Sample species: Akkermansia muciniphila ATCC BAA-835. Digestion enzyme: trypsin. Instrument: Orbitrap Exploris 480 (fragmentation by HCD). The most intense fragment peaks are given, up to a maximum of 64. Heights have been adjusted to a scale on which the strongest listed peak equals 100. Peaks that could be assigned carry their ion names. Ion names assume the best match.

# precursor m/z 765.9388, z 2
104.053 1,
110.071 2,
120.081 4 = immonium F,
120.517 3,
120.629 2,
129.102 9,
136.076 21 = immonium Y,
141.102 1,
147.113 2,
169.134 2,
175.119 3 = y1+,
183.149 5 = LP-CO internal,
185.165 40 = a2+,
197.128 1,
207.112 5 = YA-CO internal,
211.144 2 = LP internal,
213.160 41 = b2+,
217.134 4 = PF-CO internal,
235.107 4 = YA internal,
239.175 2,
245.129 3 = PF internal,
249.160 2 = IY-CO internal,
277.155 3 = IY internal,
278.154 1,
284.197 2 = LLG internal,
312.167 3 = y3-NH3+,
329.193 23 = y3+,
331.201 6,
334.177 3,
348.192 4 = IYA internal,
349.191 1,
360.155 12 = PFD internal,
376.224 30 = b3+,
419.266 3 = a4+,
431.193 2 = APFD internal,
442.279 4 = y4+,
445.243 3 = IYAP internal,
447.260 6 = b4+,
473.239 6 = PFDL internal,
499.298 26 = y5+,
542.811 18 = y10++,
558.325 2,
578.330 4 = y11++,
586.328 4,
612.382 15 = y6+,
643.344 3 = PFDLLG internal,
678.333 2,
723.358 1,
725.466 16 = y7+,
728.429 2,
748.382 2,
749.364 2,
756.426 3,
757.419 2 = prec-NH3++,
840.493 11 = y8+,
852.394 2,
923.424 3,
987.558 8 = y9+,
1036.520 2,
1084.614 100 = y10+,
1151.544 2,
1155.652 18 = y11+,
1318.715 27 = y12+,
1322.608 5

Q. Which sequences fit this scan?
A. {"VIYAPFDLLGLPGR": "99%"}

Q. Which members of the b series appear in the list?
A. b2, b3 and b4.